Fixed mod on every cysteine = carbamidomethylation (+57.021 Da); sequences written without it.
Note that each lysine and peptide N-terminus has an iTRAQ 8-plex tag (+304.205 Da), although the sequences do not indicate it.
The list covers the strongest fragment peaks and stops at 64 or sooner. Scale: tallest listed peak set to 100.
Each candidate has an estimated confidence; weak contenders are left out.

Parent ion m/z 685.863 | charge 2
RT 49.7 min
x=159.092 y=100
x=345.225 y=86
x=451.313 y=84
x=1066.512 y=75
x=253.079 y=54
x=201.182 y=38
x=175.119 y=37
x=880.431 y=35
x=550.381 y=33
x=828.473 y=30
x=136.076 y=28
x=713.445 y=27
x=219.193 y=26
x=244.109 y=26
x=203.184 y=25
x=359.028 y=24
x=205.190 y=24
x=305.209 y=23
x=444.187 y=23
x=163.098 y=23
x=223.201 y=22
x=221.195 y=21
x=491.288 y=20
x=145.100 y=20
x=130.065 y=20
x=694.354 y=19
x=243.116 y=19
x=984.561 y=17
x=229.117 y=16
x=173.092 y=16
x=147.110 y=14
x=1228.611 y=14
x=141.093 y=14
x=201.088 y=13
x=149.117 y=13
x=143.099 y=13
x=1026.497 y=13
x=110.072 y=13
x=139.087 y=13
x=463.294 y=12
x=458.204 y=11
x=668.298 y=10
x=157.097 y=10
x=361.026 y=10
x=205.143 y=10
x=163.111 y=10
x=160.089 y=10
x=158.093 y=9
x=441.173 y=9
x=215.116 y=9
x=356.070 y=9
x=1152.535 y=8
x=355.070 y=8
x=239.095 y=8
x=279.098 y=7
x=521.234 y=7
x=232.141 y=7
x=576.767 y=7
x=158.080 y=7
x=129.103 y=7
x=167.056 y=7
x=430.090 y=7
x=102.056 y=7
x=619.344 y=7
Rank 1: WWAYDIGR, 0.98
Formula: C59[13C]7H91N16[15N]O15
Theoretical neutral mass: 1369.7086 Da
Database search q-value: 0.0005
Neutral mass: 1369.711 Da
Labelled peaks:
159.092 → imm W
345.225 → y3
175.119 → y1
880.431 → y7
136.076 → imm Y
491.288 → b1
694.354 → y6
1026.497 → b5
463.294 → a1
158.093 → y1-NH3
215.116 → y2-NH3
232.141 → y2

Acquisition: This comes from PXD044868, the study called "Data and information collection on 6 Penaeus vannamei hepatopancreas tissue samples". The biological material was derived from Penaeus vannamei. Sample conditions: material: hepatopancreas; treatment: white spot syndrome virus infection; time: 12 h post infection. Protease for the digest: trypsin. The peptides were measured on Q Exactive HF.